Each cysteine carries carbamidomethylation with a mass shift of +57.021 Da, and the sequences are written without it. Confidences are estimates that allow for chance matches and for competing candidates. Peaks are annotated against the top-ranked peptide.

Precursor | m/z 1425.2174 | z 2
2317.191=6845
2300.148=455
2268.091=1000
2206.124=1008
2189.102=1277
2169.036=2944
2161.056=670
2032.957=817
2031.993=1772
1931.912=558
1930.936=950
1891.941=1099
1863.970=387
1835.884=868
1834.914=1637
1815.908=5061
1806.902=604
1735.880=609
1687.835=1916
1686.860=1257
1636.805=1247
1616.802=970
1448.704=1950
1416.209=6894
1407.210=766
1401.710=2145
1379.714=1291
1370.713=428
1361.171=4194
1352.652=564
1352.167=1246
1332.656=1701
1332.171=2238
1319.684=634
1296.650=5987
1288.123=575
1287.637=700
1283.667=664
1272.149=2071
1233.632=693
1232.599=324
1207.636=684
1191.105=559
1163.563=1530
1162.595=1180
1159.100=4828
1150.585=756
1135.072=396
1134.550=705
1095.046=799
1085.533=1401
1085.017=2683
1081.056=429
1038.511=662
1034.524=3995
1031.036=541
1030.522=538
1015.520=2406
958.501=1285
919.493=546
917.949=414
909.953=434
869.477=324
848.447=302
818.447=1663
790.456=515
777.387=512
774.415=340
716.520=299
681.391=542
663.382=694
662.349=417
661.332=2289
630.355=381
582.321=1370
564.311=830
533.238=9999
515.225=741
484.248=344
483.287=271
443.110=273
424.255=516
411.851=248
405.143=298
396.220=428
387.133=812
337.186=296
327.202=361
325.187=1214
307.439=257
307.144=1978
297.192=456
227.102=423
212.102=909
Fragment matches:
212.102,internal PN
227.102,internal EP
307.144,y2
325.187,internal PNL
327.202,internal NLV
337.186,b4-H2O
387.133,internal PEC
396.220,internal APNL
424.255,internal PNLV
515.225,y4-H2O
533.238,y4
564.311,b6-H2O
582.321,b6
661.332,y5
663.382,b7-H2O
681.391,b7
774.415,y6
790.456,a8
818.447,b8
917.949,b17++
919.493,b9
958.501,y8
1015.520,y9
1034.524,b10
1038.511,b20++
1085.017,y19++
1085.533,y19++ iso1
1095.046,b21++
1134.550,y20++
1150.585,b22-NH3++
1159.100,b22++
1162.595,y10
1163.563,b11
1191.105,y21++
1207.636,b23++
1233.632,y11
1272.149,b24++
1287.637,y12-NH3
1288.123,y23-NH3++
1296.650,y23++
1319.684,b12
1332.171,y24++
1332.656,y24++ iso1
1352.167,b25++
1352.652,b25++ iso1
1401.710,y13
1416.209,parent-H2O++
1448.704,b13
1616.802,b15
1686.860,y15
1687.835,b16
1806.902,a17
1815.908,y16
1834.914,b17
1891.941,b18
1930.936,y17
1931.912,y17 iso1
2031.993,y18
2169.036,y19
2189.102,b21
2268.091,y20
2300.148,b22-NH3
2317.191,b22
Top candidate: SVAPNLVHTDEREPAAFGPSLKPECK
Confidence: secure, 99%
Modified residues: only the fixed ones
Monoisotopic mass: 2848.4178 Da
Precursor mass error: +0.9 ppm
Share of listed intensity explained: 84%
Precursor neutral mass: 2848.420 Da
Residues whose order the peaks leave open: S1-V2, P4-N5, P14-A15, P19-S20

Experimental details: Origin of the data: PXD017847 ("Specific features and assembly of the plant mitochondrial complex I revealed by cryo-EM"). Species of origin: Brassica oleracea var. botrytis. Structural study of plant mitochondrial complex I from cauliflower by cryo-electron microscopy, including the carbonic anhydrase domain and an assembly intermediate bound to GLDH. Shotgun proteomics of the purified complex I fraction was used to confirm its protein composition; a single run was deposited. Instrument = Q Exactive.